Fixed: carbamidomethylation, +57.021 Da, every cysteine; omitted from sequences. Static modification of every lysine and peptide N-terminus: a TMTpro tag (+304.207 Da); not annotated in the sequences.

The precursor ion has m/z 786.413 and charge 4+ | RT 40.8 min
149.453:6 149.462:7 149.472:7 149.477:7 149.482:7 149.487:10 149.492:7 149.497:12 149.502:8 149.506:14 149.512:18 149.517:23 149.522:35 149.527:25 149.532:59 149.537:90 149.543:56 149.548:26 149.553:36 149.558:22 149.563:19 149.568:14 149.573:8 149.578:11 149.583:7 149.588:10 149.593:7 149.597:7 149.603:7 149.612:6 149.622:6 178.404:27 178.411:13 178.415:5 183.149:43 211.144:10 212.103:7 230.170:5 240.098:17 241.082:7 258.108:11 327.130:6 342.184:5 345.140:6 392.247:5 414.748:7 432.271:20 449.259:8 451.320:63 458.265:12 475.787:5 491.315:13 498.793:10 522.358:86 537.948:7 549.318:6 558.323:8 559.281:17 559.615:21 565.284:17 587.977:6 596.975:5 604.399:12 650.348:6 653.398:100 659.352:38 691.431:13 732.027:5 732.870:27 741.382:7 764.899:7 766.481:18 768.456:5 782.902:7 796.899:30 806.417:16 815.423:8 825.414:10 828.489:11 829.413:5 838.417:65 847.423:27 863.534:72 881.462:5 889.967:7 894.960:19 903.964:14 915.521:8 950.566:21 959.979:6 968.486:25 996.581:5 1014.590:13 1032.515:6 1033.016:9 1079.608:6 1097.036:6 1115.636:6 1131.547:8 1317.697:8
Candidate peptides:
1. SVISHSVTSDM[Oxidation]QTIEQESPIMAK: very high, 99%
Chemical formula: C121[13C]14H226N30[15N]4O46S2
Monoisotopic mass: 3141.6183 Da
Explained intensity: 54%
Bonds covered: 21 of 22
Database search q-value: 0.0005
From protein: ADP-ribosylation factor GTPase-activating protein 3 (ARFGAP3, Q9NP61)
Species: Homo sapiens
Stretches of unproven order: S9-D10
Matched peaks: 451.32 [y1]; 522.36 [y2]; 653.40 [y3]; 766.48 [y4]; 863.53 [y5]; 432.27 [y5 2+]; 950.57 [y6]; 475.79 [y6 2+]; 1079.61 [y7]; 392.25 [b1]; 491.32 [b2]; 604.40 [b3]; 691.43 [b4]; 828.49 [b5]; 414.75 [b5 2+]; 915.52 [b6]; 458.27 [b6 2+]; 1014.59 [b7]; 1115.64 [b8]; 558.32 [b8 2+]; 1317.70 [b10]; 659.35 [b10 2+]; 732.87 [b11 2+]; 796.90 [b12 2+]; 847.42 [b13 2+]; 903.96 [b14 2+]; 968.49 [b15 2+]; 1032.52 [b16 2+]; 1097.04 [b17 2+]; 449.26 [b6-H2O 2+]; 996.58 [b7-H2O]; 498.79 [b7-H2O 2+]; 549.32 [b8-H2O 2+]; 650.35 [b10-H2O 2+]; 838.42 [b13-H2O 2+]; 894.96 [b14-H2O 2+]; 959.98 [b15-NH3 2+]; 1131.55 [b18-H2O 2+]; 183.15 [int. PI-CO]; 211.14 [int. PI]; 240.10 [int. EQ-H2O]; 258.11 [int. EQ]; 327.13 [int. QES-H2O]; 342.18 [int. PIM]; 345.14 [int. QES]; 1033.02 [b16 2+ isotope]

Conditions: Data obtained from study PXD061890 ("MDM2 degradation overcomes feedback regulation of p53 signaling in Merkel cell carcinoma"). Taxon: Homo sapiens. enzyme=trypsin. How were the spectra acquired? On Orbitrap Fusion Lumos, using HCD.